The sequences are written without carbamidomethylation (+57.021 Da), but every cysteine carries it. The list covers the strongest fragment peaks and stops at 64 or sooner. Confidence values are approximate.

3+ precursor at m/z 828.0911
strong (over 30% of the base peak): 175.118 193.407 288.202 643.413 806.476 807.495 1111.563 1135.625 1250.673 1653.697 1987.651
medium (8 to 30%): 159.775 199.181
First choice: LLADSLSMCQIDDTLYLLELR
How sure: 90%
Calculated monoisotopic mass: 2481.2495 Da; Mass error: +0.8 ppm; Cleavages seen: 6 of 20; Taxon: Saccharomyces cerevisiae; Precursor neutral mass: 2481.251 Da; Order taken from the database: L1-I11, D13-L15, L17-E19
Annotation:
175.118: y1
288.202: y2
643.413: y5
806.476: y6
1135.625: y9
1250.673: y10
199.181: a2

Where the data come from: Biological source: Saccharomyces cerevisiae. RNase I-digested lysates; anti-FLAG immunopurification of ribosomes; sucrose cushion pelleting; short SDS-PAGE, in-gel trypsin digestion; nanoLC C18 reversed-phase, 60 min gradient; data-dependent HCD MS/MS on Orbitrap Fusion Lumos or Q Exactive. Experimental condition: method: Orbitrap Fusion Lumos, C-terminal FLAG tag dataset. Enzymatic digestion was performed using trypsin.